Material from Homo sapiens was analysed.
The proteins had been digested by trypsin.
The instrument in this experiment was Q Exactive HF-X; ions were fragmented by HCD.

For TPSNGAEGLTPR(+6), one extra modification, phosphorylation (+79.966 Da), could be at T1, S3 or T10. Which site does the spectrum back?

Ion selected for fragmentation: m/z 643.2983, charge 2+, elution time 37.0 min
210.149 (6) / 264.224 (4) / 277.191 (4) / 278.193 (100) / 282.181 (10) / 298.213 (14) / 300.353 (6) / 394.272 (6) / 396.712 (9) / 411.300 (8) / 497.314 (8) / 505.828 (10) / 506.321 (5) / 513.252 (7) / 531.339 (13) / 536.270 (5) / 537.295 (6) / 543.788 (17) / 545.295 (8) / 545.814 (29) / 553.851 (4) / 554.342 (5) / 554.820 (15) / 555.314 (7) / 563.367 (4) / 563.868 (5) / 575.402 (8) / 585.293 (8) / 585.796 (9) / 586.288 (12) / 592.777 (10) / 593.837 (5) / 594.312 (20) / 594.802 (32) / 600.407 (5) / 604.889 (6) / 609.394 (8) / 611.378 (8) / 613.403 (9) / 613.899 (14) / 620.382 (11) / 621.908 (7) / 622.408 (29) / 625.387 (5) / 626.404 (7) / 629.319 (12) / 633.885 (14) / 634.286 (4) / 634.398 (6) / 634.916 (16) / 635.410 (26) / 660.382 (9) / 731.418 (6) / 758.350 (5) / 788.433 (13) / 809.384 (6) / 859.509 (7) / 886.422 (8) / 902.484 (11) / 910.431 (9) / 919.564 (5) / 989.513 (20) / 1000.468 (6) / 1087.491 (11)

The fragment evidence, y5 at 629.319, y8 at 886.422 and y9 at 1000.468, agrees with T10 but not with S3. The modification must be on T10, not on T1, to fit y11 2+ at 592.777, y5 at 629.319 and y10 at 1087.491. With the modification at T10, the peptide reads TPSNGAEGLT(ph)PR(+6).

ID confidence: 0.99
Annotated peaks: {"y2": 278.193, "y10-H3PO4": 989.513, "p-H3PO4 2+": 594.312, "y11-H3PO4 2+": 543.788, "y5-H3PO4": 531.339, "y8-H3PO4": 788.433, "y5": 629.319, "y9-H3PO4": 902.484, "y10": 1087.491, "y11 2+": 592.777, "b10-H3PO4": 910.431, "y6-H3PO4": 660.382, "y8": 886.422, "y7-H3PO4": 731.418, "b9-H2O": 809.384, "y9": 1000.468, "y6": 758.350, "p-H2O 2+": 634.286}